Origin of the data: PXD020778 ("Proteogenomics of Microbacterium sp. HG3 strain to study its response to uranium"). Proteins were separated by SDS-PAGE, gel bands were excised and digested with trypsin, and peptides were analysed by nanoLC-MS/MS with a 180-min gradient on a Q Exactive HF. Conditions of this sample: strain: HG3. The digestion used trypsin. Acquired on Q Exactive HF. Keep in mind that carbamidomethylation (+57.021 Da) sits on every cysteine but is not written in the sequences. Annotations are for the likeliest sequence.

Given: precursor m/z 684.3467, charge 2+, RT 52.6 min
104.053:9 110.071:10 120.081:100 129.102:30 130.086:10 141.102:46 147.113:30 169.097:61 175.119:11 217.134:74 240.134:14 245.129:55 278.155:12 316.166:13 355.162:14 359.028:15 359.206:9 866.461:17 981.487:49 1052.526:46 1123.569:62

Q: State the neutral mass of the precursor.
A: 1366.679 Da, found by subtracting 1.00728 from the m/z and multiplying the difference by 2.

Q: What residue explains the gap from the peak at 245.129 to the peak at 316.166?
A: Spacing 71.037 -> alanine (A), residue mass 71.037.

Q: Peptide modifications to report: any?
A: Negative.

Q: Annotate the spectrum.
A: 104.053 (imm M) | 120.081 (imm F) | 129.102 (y_1-H2O) | 130.086 (y_1-NH3) | 141.102 (int. PA-CO) | 147.113 (y_1) | 169.097 (int. PA) | 217.134 (a_2) | 240.134 (int. PAA) | 245.129 (b_2) | 278.155 (y_2) | 316.166 (b_3) | 355.162 (int. PAAD) | 866.461 (y_8) | 981.487 (y_9) | 1052.526 (y_10) | 1123.569 (y_11)

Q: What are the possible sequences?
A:
* FPAADATLTTTMK - 99%

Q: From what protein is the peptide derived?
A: Carbamoyl phosphate synthase large chain (carB, A0AAJ5VEA5, Microbacterium maritypicum), residues 366 to 378.

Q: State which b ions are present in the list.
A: b2 and b3.

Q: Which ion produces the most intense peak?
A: m/z 120.081 = imm F; the immonium ion of phenylalanine.

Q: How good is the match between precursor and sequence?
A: Against the calculated m/z of 684.3474, the error is -1.0 ppm.